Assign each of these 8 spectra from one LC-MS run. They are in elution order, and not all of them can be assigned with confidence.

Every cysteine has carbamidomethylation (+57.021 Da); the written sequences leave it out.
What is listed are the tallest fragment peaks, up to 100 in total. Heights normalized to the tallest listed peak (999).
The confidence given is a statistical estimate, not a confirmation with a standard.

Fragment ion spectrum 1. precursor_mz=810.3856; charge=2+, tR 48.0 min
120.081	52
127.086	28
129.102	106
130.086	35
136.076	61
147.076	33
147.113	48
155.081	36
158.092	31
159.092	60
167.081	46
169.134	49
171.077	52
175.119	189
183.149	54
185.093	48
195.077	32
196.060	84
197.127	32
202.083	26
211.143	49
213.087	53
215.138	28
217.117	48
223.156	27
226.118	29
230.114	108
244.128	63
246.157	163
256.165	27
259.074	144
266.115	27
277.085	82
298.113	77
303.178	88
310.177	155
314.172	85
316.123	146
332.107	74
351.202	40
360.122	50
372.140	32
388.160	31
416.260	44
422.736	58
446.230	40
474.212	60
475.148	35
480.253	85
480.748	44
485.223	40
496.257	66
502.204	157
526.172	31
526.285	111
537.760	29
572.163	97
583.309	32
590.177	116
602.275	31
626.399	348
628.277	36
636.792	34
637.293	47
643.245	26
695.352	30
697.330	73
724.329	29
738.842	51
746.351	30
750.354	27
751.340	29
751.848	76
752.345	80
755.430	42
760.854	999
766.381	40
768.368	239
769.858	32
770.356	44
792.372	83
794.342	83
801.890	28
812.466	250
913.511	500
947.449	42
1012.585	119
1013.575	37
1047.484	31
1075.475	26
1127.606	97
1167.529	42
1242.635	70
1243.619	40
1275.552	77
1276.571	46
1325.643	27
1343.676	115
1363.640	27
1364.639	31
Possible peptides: no confident match

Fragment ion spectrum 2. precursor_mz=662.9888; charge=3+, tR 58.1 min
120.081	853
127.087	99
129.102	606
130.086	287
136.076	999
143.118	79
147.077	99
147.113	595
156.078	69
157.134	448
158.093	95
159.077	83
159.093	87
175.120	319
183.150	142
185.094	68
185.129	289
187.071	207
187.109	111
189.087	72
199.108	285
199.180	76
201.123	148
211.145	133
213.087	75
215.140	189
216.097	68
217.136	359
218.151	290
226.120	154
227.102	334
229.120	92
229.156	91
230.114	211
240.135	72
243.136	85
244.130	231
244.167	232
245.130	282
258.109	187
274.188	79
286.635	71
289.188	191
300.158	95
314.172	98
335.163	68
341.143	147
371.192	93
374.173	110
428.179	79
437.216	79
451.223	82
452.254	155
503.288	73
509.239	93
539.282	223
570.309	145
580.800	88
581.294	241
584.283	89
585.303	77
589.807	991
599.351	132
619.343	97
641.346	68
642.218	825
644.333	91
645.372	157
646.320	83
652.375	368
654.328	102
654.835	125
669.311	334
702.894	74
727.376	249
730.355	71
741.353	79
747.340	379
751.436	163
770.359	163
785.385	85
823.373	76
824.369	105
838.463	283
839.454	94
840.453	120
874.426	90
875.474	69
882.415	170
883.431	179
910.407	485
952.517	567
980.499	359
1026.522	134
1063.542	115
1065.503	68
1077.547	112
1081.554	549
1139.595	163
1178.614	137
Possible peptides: none found

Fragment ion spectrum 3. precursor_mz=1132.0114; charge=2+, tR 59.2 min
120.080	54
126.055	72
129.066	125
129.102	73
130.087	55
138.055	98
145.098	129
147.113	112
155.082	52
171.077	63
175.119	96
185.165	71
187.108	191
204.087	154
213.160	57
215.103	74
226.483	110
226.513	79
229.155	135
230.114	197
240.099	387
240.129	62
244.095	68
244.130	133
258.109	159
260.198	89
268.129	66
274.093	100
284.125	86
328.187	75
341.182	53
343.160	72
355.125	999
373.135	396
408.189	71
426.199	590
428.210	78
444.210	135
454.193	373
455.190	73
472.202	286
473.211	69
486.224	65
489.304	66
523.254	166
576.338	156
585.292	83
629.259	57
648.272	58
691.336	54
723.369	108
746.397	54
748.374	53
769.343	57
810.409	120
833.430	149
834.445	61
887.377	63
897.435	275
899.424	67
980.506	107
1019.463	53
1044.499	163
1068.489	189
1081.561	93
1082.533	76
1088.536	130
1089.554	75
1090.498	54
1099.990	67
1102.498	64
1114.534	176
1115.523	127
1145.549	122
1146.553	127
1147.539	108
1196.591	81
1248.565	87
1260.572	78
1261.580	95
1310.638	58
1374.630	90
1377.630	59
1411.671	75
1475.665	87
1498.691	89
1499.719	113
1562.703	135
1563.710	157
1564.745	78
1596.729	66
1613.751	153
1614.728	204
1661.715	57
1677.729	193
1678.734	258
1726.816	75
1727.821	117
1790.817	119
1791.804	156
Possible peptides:
1) EQDVLDSTNDTFSSM[Oxidation]STQLK isolated at M+1 [high]
From protein: Blocked early in transport 1 (SEUCBS140593_000386, A0ABP0API8)
Assigned peaks:
355.125 → b_3-H2O+
373.135 → b_3+
240.099 → b_2-H2O+
454.193 → b_4-H2O+
472.202 → b_4+
897.435 → y_8+
1678.734 → y_15+ iso1
230.114 → a_2+
1677.729 → y_15+
1044.499 → y_9+
258.109 → b_2+
1563.710 → y_14+ iso1
576.338 → y_5+
444.210 → a_4+
1562.703 → y_14+
1146.553 → y_10+ iso1
1145.549 → y_10+
810.409 → y_7+
1790.817 → y_16+
1727.821 → y_16-CH4SO+ iso1
147.113 → y_1+
723.369 → y_6+
980.506 → y_9-CH4SO+
1261.580 → y_11+ iso1
1374.630 → y_12+
260.198 → y_2+
1475.665 → y_13+
585.292 → b_5+
1260.572 → y_11+
1726.816 → y_16-CH4SO+
328.187 → int(DVL)
1411.671 → y_13-CH4SO+
129.102 → y_1-H2O+
343.160 → int(QDV)
489.304 → y_4+
769.343 → b_7-H2O+
130.087 → y_1-NH3+
120.080 → immonium F

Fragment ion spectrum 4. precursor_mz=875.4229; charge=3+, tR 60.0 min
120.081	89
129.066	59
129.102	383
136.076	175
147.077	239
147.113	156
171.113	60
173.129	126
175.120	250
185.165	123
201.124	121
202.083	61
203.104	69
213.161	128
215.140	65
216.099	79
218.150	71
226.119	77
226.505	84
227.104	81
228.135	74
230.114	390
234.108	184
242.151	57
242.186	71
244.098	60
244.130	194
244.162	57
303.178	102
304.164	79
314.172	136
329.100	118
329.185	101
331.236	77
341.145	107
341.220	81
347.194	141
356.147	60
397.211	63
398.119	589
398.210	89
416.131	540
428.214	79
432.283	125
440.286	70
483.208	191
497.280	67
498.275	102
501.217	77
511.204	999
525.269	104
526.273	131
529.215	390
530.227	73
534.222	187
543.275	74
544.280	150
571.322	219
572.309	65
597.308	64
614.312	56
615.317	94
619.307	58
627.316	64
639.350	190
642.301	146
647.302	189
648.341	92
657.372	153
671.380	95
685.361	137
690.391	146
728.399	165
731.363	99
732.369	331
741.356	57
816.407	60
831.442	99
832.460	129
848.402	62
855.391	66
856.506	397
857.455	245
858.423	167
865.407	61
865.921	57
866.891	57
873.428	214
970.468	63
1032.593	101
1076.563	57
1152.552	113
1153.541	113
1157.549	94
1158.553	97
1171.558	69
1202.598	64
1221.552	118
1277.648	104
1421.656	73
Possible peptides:
1) LKPEEYQGGSISISNM[Oxidation]GMNPAVER isolated at M+1 [fairly high]
From protein: Acetyltransferase component of pyruvate dehydrogenase complex (LAT1, A0ABP0B9N1)
Assigned peaks:
175.120 → y_1+
571.322 → y_5+
873.428 → y_8+
136.076 → immonium Y
685.361 → y_6+
1221.552 → y_11+
428.214 → y_8-H2O++
304.164 → y_2+
1421.656 → y_13+
242.186 → b_2+
1202.598 → b_11+
816.407 → y_7+

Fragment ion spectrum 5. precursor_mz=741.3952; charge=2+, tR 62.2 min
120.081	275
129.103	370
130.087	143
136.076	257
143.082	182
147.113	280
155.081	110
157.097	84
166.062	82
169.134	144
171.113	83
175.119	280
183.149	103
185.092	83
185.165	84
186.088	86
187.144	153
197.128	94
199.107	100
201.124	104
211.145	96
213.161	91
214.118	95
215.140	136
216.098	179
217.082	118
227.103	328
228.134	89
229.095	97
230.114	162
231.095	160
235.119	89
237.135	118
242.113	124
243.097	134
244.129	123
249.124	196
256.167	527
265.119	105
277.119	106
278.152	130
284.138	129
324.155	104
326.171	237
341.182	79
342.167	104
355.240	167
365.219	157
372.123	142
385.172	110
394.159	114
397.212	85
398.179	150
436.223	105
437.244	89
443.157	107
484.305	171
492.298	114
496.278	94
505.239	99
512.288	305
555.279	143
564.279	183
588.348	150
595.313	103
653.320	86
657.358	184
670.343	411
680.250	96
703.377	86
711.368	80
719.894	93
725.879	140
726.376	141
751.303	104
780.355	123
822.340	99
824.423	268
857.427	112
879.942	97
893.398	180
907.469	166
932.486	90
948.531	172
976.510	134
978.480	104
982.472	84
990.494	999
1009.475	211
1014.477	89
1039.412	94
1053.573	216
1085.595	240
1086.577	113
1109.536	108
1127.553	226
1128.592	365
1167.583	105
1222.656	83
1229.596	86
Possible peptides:
1) [Carbamyl]-VIVHPLNTESAMK [fairly high]
Assigned peaks:
990.494 → y_9+
256.167 → b_2+
129.103 → y_1-H2O+
147.113 → y_1+
1127.553 → y_10+
564.279 → y_10++
143.082 → b_1+
130.087 → y_1-NH3+
555.279 → y_10-H2O++
278.152 → y_2+
780.355 → y_7+
492.298 → b_4+
1109.536 → y_10-H2O+
436.223 → y_4+

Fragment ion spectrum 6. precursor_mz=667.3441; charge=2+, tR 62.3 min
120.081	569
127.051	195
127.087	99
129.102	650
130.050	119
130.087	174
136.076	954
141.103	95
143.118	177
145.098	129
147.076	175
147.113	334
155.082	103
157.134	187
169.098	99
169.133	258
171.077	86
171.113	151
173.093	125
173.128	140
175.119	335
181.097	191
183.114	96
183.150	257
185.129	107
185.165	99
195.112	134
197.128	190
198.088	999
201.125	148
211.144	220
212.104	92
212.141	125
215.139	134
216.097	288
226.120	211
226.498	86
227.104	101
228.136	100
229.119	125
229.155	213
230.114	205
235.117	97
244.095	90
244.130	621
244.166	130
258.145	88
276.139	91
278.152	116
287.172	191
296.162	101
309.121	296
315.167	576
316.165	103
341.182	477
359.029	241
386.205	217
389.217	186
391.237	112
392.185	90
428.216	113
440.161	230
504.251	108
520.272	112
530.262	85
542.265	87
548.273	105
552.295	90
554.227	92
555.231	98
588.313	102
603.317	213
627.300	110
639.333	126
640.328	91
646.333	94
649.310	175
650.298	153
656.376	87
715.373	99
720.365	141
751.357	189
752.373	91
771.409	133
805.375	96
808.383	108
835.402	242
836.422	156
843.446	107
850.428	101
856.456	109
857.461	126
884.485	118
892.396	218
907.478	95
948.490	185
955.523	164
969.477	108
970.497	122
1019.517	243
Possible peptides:
1) [Carbamyl]-TAVALDAM[Oxidation]LNQK [fairly high]
From protein: ATP synthase subunit alpha (ATP1, A0ABP0DS18)
Assigned peaks:
198.088 → b_2-H2O+
129.102 → y_1-H2O+
315.167 → b_3+
147.113 → y_1+
216.097 → b_2+
1019.517 → y_9+
835.402 → y_7+
386.205 → b_4+
287.172 → a_3+
389.217 → y_3+
948.490 → y_8+
130.087 → y_1-NH3+
955.523 → y_9-CH4SO+
720.365 → y_6+
884.485 → y_8-CH4SO+
258.145 → y_2-NH3+
656.376 → y_6-CH4SO+

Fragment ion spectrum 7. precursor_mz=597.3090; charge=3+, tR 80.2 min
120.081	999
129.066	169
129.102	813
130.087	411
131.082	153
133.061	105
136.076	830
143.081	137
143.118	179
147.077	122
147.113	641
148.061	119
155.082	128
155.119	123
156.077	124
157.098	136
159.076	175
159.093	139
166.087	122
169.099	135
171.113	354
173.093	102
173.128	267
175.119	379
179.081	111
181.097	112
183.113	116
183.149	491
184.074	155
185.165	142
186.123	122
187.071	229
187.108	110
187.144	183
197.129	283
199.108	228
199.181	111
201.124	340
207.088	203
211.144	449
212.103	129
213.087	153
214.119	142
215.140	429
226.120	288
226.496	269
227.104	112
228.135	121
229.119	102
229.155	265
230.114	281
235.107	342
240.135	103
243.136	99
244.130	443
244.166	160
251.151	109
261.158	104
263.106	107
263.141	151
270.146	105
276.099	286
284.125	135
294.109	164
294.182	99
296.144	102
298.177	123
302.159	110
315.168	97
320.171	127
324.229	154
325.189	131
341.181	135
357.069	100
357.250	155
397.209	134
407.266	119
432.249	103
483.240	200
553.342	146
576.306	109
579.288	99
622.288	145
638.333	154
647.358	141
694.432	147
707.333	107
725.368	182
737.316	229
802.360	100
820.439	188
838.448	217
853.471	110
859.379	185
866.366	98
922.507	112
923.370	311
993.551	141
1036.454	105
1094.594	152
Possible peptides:
1) ISPILTQIGEDAEM[Oxidation]QK isolated at M+1 [fairly high]
From protein: Eukaryotic translation initiation factor 3 subunit A (TIF32, A0ABP0D7U4)
Assigned peaks:
129.102 → y_1-H2O+
147.113 → y_1+
130.087 → y_1-NH3+
201.124 → b_2+
923.370 → y_8+
173.128 → a_2+
737.316 → y_6+
859.379 → y_8-CH4SO+
622.288 → y_5+
298.177 → b_3+
183.113 → b_2-H2O+
1036.454 → y_9+
802.360 → y_7-CH4SO+
866.366 → y_7+

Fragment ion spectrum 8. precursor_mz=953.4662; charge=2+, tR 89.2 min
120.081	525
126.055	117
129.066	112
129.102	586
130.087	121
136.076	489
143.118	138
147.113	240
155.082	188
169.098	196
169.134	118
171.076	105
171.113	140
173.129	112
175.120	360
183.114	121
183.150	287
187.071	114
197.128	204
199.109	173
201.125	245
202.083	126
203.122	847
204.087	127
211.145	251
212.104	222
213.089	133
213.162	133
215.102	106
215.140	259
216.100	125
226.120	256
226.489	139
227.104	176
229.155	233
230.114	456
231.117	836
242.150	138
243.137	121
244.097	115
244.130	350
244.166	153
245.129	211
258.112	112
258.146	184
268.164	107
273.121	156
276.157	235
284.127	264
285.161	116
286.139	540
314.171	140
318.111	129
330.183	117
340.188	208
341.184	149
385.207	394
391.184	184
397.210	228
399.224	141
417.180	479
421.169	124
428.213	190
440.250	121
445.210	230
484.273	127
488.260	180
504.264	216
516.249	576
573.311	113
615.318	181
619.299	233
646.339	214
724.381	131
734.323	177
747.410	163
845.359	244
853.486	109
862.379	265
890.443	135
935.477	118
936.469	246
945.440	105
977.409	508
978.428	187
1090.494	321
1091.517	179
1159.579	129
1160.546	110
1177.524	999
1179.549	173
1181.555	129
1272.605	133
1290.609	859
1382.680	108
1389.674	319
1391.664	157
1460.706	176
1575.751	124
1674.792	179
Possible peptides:
1) MVVDAVLSLDQDDLDEK isolated at M+1 [high]
From protein: T-complex protein 1 subunit eta (CCT7, A0ABP0B3Y2)
Assigned peaks:
1177.524 → y_10+
1290.609 → y_11+
203.122 → a_2+
231.117 → b_2+
129.102 → y_1-H2O+
516.249 → b_5+
286.139 → int(VDA)
977.409 → y_8+
385.207 → int(VVDA)
1090.494 → y_9+
1389.674 → y_12+
862.379 → y_7+
845.359 → y_7-NH3+
147.113 → y_1+
276.157 → y_2+
619.299 → y_5+
445.210 → b_4+
504.264 → y_4+
258.146 → y_2-H2O+
391.184 → y_3+
615.318 → b_6+
1674.792 → y_15+
734.323 → y_6+
1460.706 → y_13+
399.224 → int(DAVL)
314.171 → int(VVD)
1272.605 → y_11-H2O+
1575.751 → y_14+
130.087 → y_1-NH3+
330.183 → b_3+

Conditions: This sample is of Sporothrix sp. origin. Digestion of the proteins employed trypsin. Acquisition: HCD on Orbitrap Exploris 480.